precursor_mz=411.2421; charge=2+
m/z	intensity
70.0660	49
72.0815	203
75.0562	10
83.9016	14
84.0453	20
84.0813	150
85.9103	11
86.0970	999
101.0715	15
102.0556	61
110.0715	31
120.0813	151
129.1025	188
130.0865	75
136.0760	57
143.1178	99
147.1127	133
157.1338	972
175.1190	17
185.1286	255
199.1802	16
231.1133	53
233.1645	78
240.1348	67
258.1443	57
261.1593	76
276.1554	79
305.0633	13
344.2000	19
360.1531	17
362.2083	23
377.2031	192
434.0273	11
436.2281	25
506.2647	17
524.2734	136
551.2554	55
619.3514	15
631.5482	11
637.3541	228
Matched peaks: y1 = 147.11, y2 = 276.16, y3 = 377.20, y4 = 524.27, y5 = 637.35, b2 = 185.13, y1-H2O = 129.10, y1-NH3 = 130.09, y2-H2O = 258.14, y4-H2O = 506.26, y5-H2O = 619.35, a2 = 157.13, int(LF-CO) = 233.16, int(LF) = 261.16, int(LFT) = 362.21, imm(E-H2O) = 84.05, imm(K-NH3) = 84.08, imm(L/I) = 86.10, imm(E) = 102.06, imm(F) = 120.08
Leading candidate: AILFTEK (99%)
Formula: C39H64N8O11; Theoretical neutral mass: 820.4695 Da; Intensity explained: 83%; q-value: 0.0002; Observed mass: 820.470 Da

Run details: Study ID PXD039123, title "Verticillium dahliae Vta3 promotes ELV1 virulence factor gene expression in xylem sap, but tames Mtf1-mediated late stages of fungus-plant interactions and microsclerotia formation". Taxonomy: Verticillium dahliae JR2. Conditions of this sample: strain: JR2; material: mycelium; medium: potato dextrose medium; time: 5 days growth; extract: GFP-Trap pull-down eluate. The digest was prepared with trypsin. The mass spectrometer was Q Exactive HF. Peaks come from MaxQuant's processed lists, in which most multiply charged fragments are given as 1+.